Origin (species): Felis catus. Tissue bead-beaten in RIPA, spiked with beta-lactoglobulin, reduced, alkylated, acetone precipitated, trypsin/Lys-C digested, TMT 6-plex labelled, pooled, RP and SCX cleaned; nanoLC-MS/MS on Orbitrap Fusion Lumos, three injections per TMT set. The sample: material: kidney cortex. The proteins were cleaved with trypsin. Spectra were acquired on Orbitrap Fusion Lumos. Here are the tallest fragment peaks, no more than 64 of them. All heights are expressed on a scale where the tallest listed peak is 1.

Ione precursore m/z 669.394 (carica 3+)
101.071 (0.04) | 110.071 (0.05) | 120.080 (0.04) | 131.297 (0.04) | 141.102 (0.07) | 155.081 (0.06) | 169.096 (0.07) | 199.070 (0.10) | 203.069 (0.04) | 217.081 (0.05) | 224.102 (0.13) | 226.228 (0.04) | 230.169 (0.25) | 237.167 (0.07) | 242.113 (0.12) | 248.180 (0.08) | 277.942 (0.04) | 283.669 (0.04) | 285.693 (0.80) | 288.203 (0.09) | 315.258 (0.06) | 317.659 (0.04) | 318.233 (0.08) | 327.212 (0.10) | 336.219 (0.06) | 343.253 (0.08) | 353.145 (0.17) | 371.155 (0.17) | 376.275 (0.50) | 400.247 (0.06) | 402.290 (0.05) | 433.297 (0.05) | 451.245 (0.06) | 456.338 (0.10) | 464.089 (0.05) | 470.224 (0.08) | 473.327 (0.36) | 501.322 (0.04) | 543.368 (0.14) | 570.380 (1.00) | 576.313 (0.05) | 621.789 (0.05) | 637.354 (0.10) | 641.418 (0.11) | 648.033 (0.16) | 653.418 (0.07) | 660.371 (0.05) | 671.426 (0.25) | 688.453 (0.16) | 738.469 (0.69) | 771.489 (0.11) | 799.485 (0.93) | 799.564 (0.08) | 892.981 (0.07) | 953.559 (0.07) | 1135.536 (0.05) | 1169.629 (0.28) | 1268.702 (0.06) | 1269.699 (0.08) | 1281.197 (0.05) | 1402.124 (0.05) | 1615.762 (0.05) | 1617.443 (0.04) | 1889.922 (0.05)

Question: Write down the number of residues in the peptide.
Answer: 15 amino acid residues.

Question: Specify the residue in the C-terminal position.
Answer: That is lysine (K).

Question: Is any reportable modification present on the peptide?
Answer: Yes, list a TMT 6/10/11-plex tag on the N-terminus and a TMT 6/10/11-plex tag on K15.

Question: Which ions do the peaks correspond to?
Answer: immonium Q at 101.07, internal PA-CO at 141.10, internal PG at 155.08, internal PA at 169.10, internal SE-H2O at 199.07, internal SE at 217.08, internal PGS-H2O at 224.10, cleaved tag at 230.17, y2++ at 237.17, internal PGS at 242.11, y3++ at 285.69, a1 at 315.26, b1 at 343.25, internal PGSE at 371.16, y1 at 376.28, b2 at 456.34, internal PGSEV at 470.22, y2 at 473.33, b3 at 543.37, y3 at 570.38, y4 at 641.42, b4-H2O at 653.42, b4 at 671.43, y5 at 738.47, a5 at 771.49, b5 at 799.49, b7 at 953.56, b9 at 1169.63, b10 at 1268.70, b10 isotope at 1269.70

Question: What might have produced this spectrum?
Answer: [TMT6plex]-LLSQQPGSEVPAPPK[TMT6plex] (confidence 0.99)

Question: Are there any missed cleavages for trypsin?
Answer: Missed sites: 0.

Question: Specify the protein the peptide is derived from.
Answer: Valine--tRNA ligase (VARS1, A0ABI7Y7N7), residues 215 to 229.